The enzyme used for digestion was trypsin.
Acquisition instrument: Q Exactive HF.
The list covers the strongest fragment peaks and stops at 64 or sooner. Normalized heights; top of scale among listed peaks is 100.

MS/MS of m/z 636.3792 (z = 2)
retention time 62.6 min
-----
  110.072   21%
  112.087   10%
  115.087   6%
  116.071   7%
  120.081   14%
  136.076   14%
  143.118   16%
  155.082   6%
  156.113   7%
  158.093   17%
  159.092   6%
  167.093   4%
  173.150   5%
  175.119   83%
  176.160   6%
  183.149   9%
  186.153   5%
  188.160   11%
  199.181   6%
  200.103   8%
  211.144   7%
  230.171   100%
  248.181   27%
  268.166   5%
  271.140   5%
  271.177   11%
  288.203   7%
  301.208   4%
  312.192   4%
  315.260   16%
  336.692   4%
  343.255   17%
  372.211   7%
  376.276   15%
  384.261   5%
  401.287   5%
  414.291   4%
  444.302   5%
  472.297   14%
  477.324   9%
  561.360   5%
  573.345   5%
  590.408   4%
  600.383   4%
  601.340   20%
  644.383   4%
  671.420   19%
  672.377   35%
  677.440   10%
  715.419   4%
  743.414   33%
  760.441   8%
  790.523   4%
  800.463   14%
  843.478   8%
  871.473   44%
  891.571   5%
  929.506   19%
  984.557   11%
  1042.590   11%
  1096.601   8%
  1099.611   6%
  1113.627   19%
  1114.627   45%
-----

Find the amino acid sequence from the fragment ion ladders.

Precursor record: m/z 636.3792 | charge 2+ | neutral mass 1270.744 Da.

y ions, from the C-terminus, starting at water plus a proton (19.018):
y1 175.119: +156.101 = R
y2 288.203: +113.084 = L/I
y3 401.287: +113.084 = L/I
y5 600.383: +199.096 = a gap that fits A + Q (order open)
y6 671.420: +71.037 = A
y7 800.463: +129.043 = E
y8 929.506: +129.043 = E
Difference between MH+ and the last y ion: 342.25 = L/I with the terminal +229.16

b-ion ladder, read starting at the N-terminus, from a single proton (1.007):
b1 343.255: +342.248 = L/I with the terminal +229.16
b2 472.297: +129.042 = E
b3 601.340: +129.043 = E
b4 672.377: +71.037 = A
b5 743.414: +71.037 = A
b6 871.473: +128.059 = Q
b7 984.557: +113.084 = L/I
MH+ minus water minus the last b ion: 269.18 = a gap that fits L/I + R (order open)

This spectrum was matched to (tmt)-LEEAAQLLR, which has a computed mass of 1270.745 Da. Caveat: nothing in these steps tells L from I.

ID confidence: 99%
Marked peaks:
112.087: Imm-R-NH3
158.093: y1-NH3
175.119: y1
200.103: AQ internal
230.171: intact tag
271.140: AAQ internal
271.177: y2-NH3
288.203: y2
315.260: a1
343.255: b1
384.261: y3-NH3
401.287: y3
444.302: a2
472.297: b2
573.345: a3
600.383: y5
601.340: b3
644.383: a4
671.420: y6
672.377: b4
715.419: a5
743.414: b5
800.463: y7
843.478: a6
871.473: b6
929.506: y8
984.557: b7